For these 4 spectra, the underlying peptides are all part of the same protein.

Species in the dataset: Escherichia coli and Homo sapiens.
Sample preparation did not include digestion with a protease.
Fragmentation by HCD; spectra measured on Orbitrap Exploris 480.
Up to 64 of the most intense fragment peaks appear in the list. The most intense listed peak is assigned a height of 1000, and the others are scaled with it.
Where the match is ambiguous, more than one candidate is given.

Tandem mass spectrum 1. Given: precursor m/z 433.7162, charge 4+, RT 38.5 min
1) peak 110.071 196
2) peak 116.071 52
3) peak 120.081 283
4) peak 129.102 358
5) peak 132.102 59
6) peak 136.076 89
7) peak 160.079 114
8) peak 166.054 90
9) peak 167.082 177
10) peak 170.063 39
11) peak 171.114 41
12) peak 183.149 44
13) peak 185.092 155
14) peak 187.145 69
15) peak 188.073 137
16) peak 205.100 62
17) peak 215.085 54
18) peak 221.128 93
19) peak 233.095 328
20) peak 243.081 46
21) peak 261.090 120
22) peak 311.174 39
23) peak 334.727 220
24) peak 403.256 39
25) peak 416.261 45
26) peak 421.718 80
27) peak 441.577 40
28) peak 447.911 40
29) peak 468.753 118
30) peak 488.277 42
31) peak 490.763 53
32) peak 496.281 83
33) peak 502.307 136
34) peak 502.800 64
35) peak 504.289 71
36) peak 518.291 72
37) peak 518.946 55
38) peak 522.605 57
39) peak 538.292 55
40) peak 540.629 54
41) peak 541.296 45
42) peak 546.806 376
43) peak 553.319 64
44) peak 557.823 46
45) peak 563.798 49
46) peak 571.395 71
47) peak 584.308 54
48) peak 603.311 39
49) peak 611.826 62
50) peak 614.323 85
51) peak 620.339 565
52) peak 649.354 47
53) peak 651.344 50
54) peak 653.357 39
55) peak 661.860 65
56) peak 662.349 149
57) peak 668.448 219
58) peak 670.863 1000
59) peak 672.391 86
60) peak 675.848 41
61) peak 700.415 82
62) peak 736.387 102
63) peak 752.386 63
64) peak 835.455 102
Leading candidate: MEMTFTRPANHRQL
Certainty: 99%
Ions assigned: 132.102 = y1 | 416.261 = y3 | 553.319 = y4 | 835.455 = y7 | 496.281 = y8^2 | 546.806 = y9^2 | 620.339 = y10^2 | 670.863 = y11^2 | 736.387 = y12^2 | 261.090 = b2 | 538.292 = y9-NH3^2 | 611.826 = y10-NH3^2 | 661.860 = y11-H2O^2 | 662.349 = y11-NH3^2 | 243.081 = b2-H2O | 233.095 = a2 | 110.071 = immonium H | 120.081 = immonium F

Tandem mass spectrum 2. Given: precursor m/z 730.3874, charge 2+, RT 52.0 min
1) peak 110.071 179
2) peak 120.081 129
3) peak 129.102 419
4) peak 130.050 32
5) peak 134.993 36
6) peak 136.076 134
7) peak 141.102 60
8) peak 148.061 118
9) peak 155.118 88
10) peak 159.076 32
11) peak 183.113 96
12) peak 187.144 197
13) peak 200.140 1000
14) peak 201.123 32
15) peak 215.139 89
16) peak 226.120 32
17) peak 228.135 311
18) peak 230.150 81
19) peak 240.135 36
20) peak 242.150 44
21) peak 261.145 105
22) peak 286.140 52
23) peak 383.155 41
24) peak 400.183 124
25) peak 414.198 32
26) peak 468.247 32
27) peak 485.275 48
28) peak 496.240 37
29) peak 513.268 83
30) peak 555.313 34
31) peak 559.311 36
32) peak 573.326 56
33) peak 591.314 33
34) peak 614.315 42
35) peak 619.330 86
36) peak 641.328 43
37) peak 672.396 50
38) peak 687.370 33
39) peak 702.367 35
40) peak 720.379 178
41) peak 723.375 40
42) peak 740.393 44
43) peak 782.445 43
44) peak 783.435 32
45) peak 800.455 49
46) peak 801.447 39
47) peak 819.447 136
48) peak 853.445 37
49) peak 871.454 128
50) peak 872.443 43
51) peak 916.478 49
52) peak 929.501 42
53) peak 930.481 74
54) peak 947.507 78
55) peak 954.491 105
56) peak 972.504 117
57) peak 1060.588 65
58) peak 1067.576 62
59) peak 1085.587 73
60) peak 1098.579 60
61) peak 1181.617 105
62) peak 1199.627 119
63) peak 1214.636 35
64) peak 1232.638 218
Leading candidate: NIGDLQVTKETIE
Certainty: 99%
Ions assigned: 148.061 = y1 | 261.145 = y2 | 619.330 = y5 | 720.379 = y6 | 819.447 = y7 | 947.507 = y8 | 1060.588 = y9 | 1232.638 = y11 | 228.135 = b2 | 400.183 = b4 | 513.268 = b5 | 641.328 = b6 | 740.393 = b7 | 485.275 = b9^2 | 1098.579 = b10 | 1199.627 = b11 | 130.050 = y1-H2O | 702.367 = y6-H2O | 929.501 = y8-H2O | 930.481 = y8-NH3 | 1214.636 = y11-H2O | 383.155 = b4-NH3 | 496.240 = b5-NH3 | 723.375 = b7-NH3 | 1181.617 = b11-H2O | 591.314 = b11-H2O^2 | 200.140 = a2 | 183.113 = internal VT-H2O | 187.144 = internal TI-CO | 201.123 = internal VT | 215.139 = internal TI | 230.150 = internal TK | 242.150 = internal LQ | 286.140 = internal IGD | 414.198 = internal GDLQ

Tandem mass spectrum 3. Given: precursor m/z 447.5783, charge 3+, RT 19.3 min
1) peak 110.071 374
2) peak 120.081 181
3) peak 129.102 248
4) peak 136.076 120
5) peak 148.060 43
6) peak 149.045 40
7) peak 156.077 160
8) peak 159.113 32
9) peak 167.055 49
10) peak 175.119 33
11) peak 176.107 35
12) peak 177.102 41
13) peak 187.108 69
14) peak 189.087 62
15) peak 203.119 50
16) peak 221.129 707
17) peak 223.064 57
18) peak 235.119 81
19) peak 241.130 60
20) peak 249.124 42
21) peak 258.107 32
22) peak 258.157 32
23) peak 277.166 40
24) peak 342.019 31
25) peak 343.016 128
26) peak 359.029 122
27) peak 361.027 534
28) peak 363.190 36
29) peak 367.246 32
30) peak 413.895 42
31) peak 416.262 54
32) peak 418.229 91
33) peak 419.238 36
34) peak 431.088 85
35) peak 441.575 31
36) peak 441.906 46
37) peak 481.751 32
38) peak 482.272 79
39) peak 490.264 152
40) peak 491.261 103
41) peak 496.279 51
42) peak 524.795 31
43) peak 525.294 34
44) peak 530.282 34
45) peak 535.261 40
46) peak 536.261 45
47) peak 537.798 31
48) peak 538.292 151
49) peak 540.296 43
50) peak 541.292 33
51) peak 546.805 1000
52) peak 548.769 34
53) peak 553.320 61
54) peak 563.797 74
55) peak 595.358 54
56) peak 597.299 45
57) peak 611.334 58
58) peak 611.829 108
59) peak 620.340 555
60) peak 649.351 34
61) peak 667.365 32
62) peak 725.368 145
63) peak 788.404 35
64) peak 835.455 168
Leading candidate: TFTRPANHRQL
Certainty: 99%
Ions assigned: 416.262 = y3 | 553.320 = y4 | 277.166 = y4^2 | 667.365 = y5 | 835.455 = y7 | 418.229 = y7^2 | 496.279 = y8^2 | 546.805 = y9^2 | 620.340 = y10^2 | 413.895 = y10^3 | 249.124 = b2 | 788.404 = b7 | 541.292 = b9^2 | 537.798 = y9-H2O^2 | 538.292 = y9-NH3^2 | 611.334 = y10-H2O^2 | 611.829 = y10-NH3^2 | 221.129 = a2 | 441.575 = precursor-H2O^3 | 441.906 = precursor-NH3^3 | 258.157 = internal TR | 110.071 = immonium H | 120.081 = immonium F
Likely also present: DPLRIPPHHPHTSRQ, 4+, precursor 447.74. Ions: 482.272 = b4 | 491.261 = y4 | 595.358 = b5 | 725.368 = y6

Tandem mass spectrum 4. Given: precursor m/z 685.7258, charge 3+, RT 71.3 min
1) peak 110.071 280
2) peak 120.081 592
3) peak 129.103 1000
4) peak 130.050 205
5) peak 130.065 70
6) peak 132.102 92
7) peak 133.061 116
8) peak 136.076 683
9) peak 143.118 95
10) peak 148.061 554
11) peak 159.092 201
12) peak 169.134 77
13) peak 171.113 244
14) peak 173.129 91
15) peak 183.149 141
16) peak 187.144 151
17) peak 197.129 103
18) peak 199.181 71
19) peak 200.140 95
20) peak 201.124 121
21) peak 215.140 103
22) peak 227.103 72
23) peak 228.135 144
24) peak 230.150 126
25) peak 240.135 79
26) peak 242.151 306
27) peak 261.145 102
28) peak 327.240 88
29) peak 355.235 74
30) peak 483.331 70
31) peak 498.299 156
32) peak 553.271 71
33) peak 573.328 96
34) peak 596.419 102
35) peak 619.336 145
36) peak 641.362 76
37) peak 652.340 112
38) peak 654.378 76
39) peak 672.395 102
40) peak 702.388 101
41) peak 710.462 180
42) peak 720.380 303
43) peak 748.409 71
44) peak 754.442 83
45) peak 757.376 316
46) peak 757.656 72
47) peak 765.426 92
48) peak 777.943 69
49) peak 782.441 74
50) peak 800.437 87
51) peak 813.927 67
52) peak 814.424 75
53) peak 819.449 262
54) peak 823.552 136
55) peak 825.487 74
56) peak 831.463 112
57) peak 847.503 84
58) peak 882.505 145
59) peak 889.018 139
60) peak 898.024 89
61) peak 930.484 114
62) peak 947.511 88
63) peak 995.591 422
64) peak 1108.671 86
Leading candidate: IGALKLNIGDLQVTKETIE
Certainty: 99%
Ions assigned: 148.061 = y1 | 261.145 = y2 | 619.336 = y5 | 720.380 = y6 | 819.449 = y7 | 947.511 = y8 | 171.113 = b2 | 242.151 = b3 | 355.235 = b4 | 483.331 = b5 | 596.419 = b6 | 710.462 = b7 | 823.552 = b8 | 995.591 = b10 | 498.299 = b10^2 | 1108.671 = b11 | 847.503 = b16^2 | 898.024 = b17^2 | 130.050 = y1-H2O | 930.484 = y8-NH3 | 889.018 = b17-H2O^2 | 143.118 = a2 | 327.240 = a4

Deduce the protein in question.
26S proteasome non-ATPase regulatory subunit 13 (PSMD13, Q9UNM6, Homo sapiens).

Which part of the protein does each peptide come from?
IGALKLNIGDLQVTKETIE (118-136), NIGDLQVTKETIE (124-136), MEMTFTRPANHRQL (278-291), TFTRPANHRQL (281-291).

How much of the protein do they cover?
Sequence coverage is 9% (33 of 376 residues).